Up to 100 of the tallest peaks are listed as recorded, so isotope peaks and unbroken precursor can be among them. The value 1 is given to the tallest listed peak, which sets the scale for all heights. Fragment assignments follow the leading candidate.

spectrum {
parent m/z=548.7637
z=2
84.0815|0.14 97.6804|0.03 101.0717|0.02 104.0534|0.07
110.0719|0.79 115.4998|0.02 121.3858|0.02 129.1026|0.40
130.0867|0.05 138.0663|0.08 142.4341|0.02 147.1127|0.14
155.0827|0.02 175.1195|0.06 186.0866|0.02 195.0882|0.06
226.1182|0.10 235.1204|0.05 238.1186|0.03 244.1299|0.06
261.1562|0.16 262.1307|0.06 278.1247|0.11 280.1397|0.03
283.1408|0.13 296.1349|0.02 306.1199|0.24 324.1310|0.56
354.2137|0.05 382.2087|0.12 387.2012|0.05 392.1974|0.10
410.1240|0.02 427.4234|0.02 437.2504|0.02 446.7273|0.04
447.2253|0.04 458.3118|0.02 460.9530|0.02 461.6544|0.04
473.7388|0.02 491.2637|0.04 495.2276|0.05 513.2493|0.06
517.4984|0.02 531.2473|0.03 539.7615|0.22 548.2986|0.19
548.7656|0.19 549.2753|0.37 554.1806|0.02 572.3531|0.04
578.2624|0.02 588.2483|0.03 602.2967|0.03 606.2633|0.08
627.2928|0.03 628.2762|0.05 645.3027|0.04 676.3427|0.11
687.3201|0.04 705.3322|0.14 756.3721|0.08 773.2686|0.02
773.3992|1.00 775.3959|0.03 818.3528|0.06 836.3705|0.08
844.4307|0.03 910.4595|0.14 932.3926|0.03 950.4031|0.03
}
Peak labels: 84.0815 imm K-NH3, 101.0717 imm Q, 104.0534 imm M, 110.0719 imm H, 129.1026 y1-H2O, 130.0867 y1-NH3, 147.1127 y1, 155.0827 PG internal, 186.0866 GQ internal, 195.0882 GH internal, 235.1204 HP internal, 244.1299 y2-NH3, 261.1562 y2, 283.1408 PGQ internal, 296.1349 a3, 306.1199 b3-H2O, 324.1310 b3, 382.2087 PGQV internal, 387.2012 y7++, 392.1974 y3, 447.2253 y8-NH3++, 491.2637 y4, 513.2493 PGQVM internal, 539.7615 precursor-H2O++, 548.7656 precursor++, 588.2483 b6-H2O, 602.2967 y5-NH3, 606.2633 b6, 627.2928 PGQVMN internal, 676.3427 y6, 687.3201 b7-H2O, 705.3322 b7, 756.3721 y7-NH3, 773.3992 y7, 818.3528 b8-H2O, 836.3705 b8, 910.4595 y8, 932.3926 b9-H2O, 950.4031 b9
Leading candidate: EGHPGQVMNK, 0.99
PTMs: none
Molecular formula: C45H73N15O15S
Monoisotopic mass: 1095.5131 Da
Precursor mass error: -0.3 ppm
Backbone bonds with an ion: 7 of 9
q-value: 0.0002
Observed mass: 1095.513 Da
Residues whose order the peaks leave open: E1-G2, G5-Q6

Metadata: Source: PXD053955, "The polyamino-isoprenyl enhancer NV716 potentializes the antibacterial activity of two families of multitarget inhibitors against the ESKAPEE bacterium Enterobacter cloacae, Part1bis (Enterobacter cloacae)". The sample was obtained from Enterobacter cloacae. Recorded for this sample: strain: ATCC 23355; material: cell lysate; extract: streptavidin enrichment of click-labelled proteins. Protease: trypsin. Analysis was carried out on Q Exactive Plus. The peak lists were processed by MaxQuant, which moves fragments of known charge to their 1+ m/z.